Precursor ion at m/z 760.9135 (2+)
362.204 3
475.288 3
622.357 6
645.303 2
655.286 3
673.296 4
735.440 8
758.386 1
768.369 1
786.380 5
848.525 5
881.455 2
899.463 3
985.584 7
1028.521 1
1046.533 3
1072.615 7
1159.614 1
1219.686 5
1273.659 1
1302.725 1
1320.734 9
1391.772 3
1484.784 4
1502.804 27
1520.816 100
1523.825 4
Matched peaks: y3 362.204, y4 475.288, y5 622.357, y6 735.440, y7 848.525, y8 985.584, y9 1072.615, y10 1219.686, y11 1320.734, y12 1391.772, b6 673.296, b7 786.380, b8 899.463, b9 1046.533, b10 1159.614, b11 1273.659, y11-H2O 1302.725, b6-H2O 655.286, b7-H2O 768.369, b8-H2O 881.455, b9-H2O 1028.521, a6 645.303, a7 758.386, precursor 1520.816
Match: EATFSHILFLNTK (99%)
Monoisotopic mass: 1519.8035 Da | Precursor error: +5.9 ppm | Share of listed intensity explained: 84% | Bond coverage: 11 of 12 | Stretches of unproven order: T12-K13

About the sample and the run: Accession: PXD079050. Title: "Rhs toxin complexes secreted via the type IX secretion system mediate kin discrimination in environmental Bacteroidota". This sample is of Chryseobacterium nematophagum origin. Sample conditions: material: culture supernatant (secreted proteins); time: overnight culture; extract: TCA precipitation. The digest was prepared with trypsin. Spectrometer: timsTOF HT.